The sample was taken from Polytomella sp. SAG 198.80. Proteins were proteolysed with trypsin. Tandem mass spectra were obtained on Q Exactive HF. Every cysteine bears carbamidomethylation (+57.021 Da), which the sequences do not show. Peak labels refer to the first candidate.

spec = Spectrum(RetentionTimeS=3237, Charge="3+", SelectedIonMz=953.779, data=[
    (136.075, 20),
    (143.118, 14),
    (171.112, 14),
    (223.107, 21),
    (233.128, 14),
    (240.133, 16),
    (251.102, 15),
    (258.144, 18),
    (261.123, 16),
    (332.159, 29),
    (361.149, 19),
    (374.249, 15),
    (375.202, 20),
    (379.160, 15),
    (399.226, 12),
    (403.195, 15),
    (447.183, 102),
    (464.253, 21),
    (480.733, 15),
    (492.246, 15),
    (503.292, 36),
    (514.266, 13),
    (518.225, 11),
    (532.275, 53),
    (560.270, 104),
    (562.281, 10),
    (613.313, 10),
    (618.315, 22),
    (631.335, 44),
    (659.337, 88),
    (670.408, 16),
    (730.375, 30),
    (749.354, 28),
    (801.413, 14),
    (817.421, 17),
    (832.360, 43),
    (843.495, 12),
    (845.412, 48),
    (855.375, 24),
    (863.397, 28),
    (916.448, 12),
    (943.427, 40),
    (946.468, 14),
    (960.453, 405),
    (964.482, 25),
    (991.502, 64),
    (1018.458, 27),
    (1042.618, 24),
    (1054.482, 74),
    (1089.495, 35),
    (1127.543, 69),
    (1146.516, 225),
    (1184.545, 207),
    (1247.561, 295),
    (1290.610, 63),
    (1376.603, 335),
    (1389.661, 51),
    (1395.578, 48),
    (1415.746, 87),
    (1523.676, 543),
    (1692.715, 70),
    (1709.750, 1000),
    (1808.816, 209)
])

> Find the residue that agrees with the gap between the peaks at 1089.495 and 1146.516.
With a residue mass of 57.021, glycine (G) matches the gap of 57.021.

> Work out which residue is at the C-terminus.
It is lysine (K).

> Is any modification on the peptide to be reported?
None to report.

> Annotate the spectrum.
mz,ion
374.25,y3+
503.29,y4+
618.32,y5+
749.35,y6+
863.40,y7+
960.45,y8+
480.73,y8++
1089.50,y9+
1146.52,y10+
1247.56,y11+
1376.60,y12+
1523.68,y13+
1709.75,y14+
855.38,y14++
1808.82,y15+
1054.48,y18++
1184.55,y20++
171.11,b2+
258.14,b3+
492.25,b5+
943.43,y8-NH3+
1692.72,y14-NH3+
240.13,b3-H2O+
403.20,b4-H2O+
143.12,a2+
223.11,int SY-CO
233.13,int PY-CO
251.10,int SY
261.12,int PY
332.16,int YAP
447.18,int PYAD
514.27,int DLVW
560.27,int PYADL
659.34,int PYADLV
136.08,imm(Y)

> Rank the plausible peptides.
GLSYAPYADLVWFETGEPNMDEARK (secure, 99%)